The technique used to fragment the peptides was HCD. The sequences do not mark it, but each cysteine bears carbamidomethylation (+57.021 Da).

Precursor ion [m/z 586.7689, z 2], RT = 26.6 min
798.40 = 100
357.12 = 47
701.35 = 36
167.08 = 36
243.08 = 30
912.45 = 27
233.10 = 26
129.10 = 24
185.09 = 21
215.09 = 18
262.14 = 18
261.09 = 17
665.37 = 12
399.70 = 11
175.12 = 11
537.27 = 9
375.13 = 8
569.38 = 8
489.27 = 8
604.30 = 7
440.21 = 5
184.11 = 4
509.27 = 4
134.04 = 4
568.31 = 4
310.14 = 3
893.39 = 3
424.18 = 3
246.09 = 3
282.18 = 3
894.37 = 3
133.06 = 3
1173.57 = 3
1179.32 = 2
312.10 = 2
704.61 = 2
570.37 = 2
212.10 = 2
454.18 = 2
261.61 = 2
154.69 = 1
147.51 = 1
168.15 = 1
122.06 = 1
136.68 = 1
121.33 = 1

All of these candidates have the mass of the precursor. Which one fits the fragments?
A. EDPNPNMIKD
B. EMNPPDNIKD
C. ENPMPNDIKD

It's B: EMNPPDNIKD. Matched b and y ions: 2 for A, 10 for B and 4 for C.

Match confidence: high
Fragment assignments: 134.04: y1, 262.14: y2, 489.27: y4, 604.30: y5, 701.35: y6, 798.40: y7, 399.70: y7++, 912.45: y8, 261.09: b2, 375.13: b3, 243.08: b2-H2O, 357.12: b3-H2O, 454.18: b4-H2O, 893.39: b8-H2O, 894.37: b8-NH3, 233.10: a2, 246.09: internal MN, 310.14: internal PPD, 424.18: internal NPPD, 440.21: internal PDNI, 537.27: internal PPDNI, 568.31: internal PDNIK, 665.37: internal PPDNIK